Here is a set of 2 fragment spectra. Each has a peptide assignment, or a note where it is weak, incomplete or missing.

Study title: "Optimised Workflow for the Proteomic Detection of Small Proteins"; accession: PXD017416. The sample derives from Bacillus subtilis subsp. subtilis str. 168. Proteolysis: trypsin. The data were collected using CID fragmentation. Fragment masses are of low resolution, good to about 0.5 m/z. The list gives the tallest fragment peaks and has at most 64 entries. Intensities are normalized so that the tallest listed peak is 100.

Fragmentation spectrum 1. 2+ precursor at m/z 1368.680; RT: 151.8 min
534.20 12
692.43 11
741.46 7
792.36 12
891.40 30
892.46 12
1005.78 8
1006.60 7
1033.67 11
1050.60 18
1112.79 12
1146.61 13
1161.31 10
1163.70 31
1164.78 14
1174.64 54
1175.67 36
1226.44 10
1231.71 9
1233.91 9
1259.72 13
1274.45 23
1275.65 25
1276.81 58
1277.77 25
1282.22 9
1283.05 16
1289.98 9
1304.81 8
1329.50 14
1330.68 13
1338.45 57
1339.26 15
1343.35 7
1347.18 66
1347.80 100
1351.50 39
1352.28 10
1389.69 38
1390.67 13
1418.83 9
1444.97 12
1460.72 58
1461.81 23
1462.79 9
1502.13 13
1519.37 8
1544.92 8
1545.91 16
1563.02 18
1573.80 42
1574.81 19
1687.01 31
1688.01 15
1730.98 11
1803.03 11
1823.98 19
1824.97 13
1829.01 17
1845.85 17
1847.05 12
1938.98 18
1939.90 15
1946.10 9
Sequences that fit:
1. (+43.01)-ELLNTLADHLLANTPADVEEAMGQK, probability 65%
Interpreted peaks:
534.20 → y5
792.36 → y7
891.40 → y8
892.46 → y8 isotope
1005.78 → y19++
1033.67 → b9-NH3
1050.60 → b9
1112.79 → y21++
1146.61 → b10-NH3
1163.70 → b10
1164.78 → b10 isotope
1174.64 → y11
1175.67 → y11 isotope
1226.44 → y23++
1231.71 → b23++
1259.72 → b11-NH3
1275.65 → y12
1276.81 → b11
1277.77 → b11 isotope
1347.80 → b12
1389.69 → y13
1390.67 → y13 isotope
1460.72 → y14
1544.92 → b14-H2O
1545.91 → b14-NH3
1563.02 → b14
1573.80 → y15
1574.81 → y15 isotope
1687.01 → y16
1688.01 → y16 isotope
1730.98 → b16
1823.98 → y17
1824.97 → y17 isotope
1829.01 → b17-NH3
1845.85 → b17
1847.05 → b17 isotope
1938.98 → y18
1939.90 → y18 isotope

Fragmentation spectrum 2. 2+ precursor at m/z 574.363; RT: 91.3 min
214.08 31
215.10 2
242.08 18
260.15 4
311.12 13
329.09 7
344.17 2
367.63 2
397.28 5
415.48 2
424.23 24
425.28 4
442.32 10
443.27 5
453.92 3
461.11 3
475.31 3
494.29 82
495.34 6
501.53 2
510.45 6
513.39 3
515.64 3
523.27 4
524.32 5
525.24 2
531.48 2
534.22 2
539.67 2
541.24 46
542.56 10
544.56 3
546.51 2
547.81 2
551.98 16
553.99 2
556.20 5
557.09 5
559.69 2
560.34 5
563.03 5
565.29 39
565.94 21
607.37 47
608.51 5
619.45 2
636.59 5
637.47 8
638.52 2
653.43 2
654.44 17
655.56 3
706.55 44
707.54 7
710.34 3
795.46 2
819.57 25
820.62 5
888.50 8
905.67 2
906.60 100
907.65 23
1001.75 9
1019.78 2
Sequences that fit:
1. (+57.02)-ALSLVLPHLK, probability 65%
Interpreted peaks:
214.08 → a2
242.08 → b2
260.15 → y2
311.12 → b3-H2O
329.09 → b3
397.28 → y3
424.23 → b4-H2O
442.32 → b4
453.92 → y8++
494.29 → y4
495.34 → y4 isotope
510.45 → y9++
523.27 → b5-H2O
541.24 → b5
565.29 → parent-H2O++
607.37 → y5
608.51 → y5 isotope
654.44 → b6
655.56 → b6 isotope
706.55 → y6
707.54 → y6 isotope
819.57 → y7
820.62 → y7 isotope
888.50 → b8
906.60 → y8
907.65 → y8 isotope
1001.75 → b9 or y9-H2O
1019.78 → y9